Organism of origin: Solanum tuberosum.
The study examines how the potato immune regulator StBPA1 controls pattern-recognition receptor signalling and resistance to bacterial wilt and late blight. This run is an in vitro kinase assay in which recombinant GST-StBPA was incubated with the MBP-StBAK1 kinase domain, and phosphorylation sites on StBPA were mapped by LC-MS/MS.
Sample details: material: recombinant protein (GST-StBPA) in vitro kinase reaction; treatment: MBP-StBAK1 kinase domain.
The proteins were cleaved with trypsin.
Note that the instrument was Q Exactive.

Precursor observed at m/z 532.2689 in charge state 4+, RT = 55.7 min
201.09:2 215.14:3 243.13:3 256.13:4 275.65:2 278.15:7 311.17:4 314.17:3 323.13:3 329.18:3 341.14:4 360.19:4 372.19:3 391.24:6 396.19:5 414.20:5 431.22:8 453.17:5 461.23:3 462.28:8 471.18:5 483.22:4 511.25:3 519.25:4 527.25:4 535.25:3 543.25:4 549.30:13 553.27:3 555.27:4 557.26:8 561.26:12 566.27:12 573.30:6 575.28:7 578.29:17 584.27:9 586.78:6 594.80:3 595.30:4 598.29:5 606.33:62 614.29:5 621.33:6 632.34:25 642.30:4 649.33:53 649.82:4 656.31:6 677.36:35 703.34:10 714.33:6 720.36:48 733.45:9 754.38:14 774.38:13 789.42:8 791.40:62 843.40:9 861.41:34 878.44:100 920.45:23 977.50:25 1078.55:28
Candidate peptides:
1. [Carbamidomethyl]-SKSAFAAAEQTVSNAGSAIMK (prob. 45%)
2. SK[Carbamidomethyl]SAFAAAEQTVSNAGSAIMK (prob. 30%)
Annotated peaks (top candidate):
201.09 2 internal AE
215.14 3 ?
243.13 3 ?
256.13 4 b2-NH3
275.65 2 ?
278.15 7 y2
311.17 4 internal QTV-H2O
314.17 3 ?
323.13 3 ?
329.18 3 internal QTV
341.14 4 ?
360.19 4 b3
372.19 3 internal VSNA
391.24 6 y3
396.19 5 ?
414.20 5 b4-NH3
431.22 8 b4
453.17 5 ?
461.23 3 ?
462.28 8 y4
471.18 5 ?
483.22 4 ?
511.25 3 ?
519.25 4 ?
527.25 4 ?
535.25 3 ?
543.25 4 ?
549.30 13 y5
553.27 3 ?
555.27 4 ?
557.26 8 ?
561.26 12 b5-NH3
566.27 12 b11-H2O 2+
573.30 6 ?
575.28 7 b11 2+
578.29 17 b5
584.27 9 ?
586.78 6 ?
594.80 3 y12-H2O 2+
595.30 4 y12-NH3 2+
598.29 5 ?
606.33 62 y6
614.29 5 ?
621.33 6 a6
632.34 25 ?
642.30 4 ?
649.33 53 b6
649.82 4 ?
656.31 6 ?
677.36 35 y7
703.34 10 b7-NH3
714.33 6 ?
720.36 48 b7
733.45 9 ?
754.38 14 ?
774.38 13 b8-NH3
789.42 8 ?
791.40 62 b8
843.40 9 ?
861.41 34 y9-NH3
878.44 100 y9
920.45 23 b9
977.50 25 y10
1078.55 28 y11